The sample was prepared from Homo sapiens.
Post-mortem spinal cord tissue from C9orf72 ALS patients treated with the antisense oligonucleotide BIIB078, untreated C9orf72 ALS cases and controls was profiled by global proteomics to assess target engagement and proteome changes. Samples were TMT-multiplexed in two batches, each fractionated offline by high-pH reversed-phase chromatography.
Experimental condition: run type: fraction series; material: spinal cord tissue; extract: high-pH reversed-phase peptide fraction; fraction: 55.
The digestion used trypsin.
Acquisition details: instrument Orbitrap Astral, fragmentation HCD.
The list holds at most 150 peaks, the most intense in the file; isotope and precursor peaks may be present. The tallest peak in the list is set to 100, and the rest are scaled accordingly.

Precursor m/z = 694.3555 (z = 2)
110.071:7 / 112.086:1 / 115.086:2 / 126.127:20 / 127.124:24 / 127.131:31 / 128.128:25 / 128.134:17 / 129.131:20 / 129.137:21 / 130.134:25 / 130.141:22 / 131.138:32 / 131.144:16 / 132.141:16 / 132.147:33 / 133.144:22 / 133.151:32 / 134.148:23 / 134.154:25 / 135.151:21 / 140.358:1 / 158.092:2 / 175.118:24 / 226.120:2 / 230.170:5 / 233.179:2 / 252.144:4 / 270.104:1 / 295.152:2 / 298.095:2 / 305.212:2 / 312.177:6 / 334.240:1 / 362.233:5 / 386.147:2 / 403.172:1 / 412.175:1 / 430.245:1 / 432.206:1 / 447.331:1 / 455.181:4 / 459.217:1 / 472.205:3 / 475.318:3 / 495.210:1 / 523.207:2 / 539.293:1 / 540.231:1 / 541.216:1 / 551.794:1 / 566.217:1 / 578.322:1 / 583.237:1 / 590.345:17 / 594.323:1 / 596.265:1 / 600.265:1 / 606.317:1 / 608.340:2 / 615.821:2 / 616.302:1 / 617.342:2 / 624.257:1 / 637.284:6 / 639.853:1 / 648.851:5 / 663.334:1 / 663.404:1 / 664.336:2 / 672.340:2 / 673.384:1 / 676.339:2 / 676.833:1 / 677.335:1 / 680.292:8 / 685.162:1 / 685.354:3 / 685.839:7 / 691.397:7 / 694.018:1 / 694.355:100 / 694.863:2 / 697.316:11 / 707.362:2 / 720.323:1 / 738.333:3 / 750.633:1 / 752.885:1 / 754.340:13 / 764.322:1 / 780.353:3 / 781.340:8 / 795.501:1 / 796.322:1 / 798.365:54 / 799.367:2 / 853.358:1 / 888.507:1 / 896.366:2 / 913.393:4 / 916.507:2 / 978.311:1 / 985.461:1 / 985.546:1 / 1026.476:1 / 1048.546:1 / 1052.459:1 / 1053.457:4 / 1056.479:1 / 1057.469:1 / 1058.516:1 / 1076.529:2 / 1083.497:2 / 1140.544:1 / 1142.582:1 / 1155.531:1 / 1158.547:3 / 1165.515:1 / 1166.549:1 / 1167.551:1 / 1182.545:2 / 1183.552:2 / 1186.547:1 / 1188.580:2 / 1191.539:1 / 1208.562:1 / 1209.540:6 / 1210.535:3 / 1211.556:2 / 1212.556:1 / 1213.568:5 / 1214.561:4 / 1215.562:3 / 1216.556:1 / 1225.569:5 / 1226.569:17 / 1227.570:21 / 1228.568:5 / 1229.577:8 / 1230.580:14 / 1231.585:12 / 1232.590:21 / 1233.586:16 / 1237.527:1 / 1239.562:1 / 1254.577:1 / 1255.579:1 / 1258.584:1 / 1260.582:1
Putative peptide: [+304.2071]-GIDTPQC[+57.0215]HR
ID confidence: 99%
Molecular formula: C51[13C]7H95N17[15N]2O18S; Calculated monoisotopic mass: 1386.6999 Da; Mass error: -2.5 ppm; Explained intensity: 73%; Backbone bonds with an ion: 8 of 8; From protein: Laminin subunit beta-2 (LAMB2, P55268); Neutral mass: 1386.696 Da; Residues the ladder does not order: none
Fragment annotation: 110.071 [imm. H] | 112.086 [imm. R-NH3] | 126.127 [reporter] | 127.124 [reporter] | 127.131 [reporter] | 128.128 [reporter] | 128.134 [reporter] | 129.131 [reporter] | 129.137 [reporter] | 130.134 [reporter] | 130.141 [reporter] | 131.138 [reporter] | 131.144 [reporter] | 132.141 [reporter] | 132.147 [reporter] | 133.144 [reporter] | 133.151 [reporter] | 134.148 [reporter] | 134.154 [reporter] | 135.151 [reporter] | 158.092 [y_1-NH3] | 175.118 [y_1] | 226.120 [int(PQ)] | 295.152 [y_2-NH3] | 298.095 [int(C[+57.0215]H)] | 305.212 [whole tag] | 312.177 [y_2] | 334.240 [a_1] | 362.233 [b_1] | 386.147 [int(PQC[+57.0215])] | 455.181 [y_3-NH3] | 472.205 [y_3] | 475.318 [b_2] | 523.207 [int(PQC[+57.0215]H)] | 583.237 [y_4-NH3] | 590.345 [b_3] | 600.265 [y_4] | 673.384 [b_4-H2O] | 680.292 [y_5-NH3] | 685.354 [precursor-H2O^2+] | 685.839 [precursor-NH3^2+] | 691.397 [b_4] | 694.355 [precursor^2+] | 694.863 [precursor^2+ iso1] | 697.316 [y_5] | 780.353 [y_6-H2O] | 781.340 [y_6-NH3] | 798.365 [y_6] | 799.367 [y_6 iso1] | 888.507 [a_6] | 896.366 [y_7-NH3] | 913.393 [y_7] | 916.507 [b_6] | 1026.476 [y_8] | 1058.516 [b_7-H2O] | 1076.529 [b_7]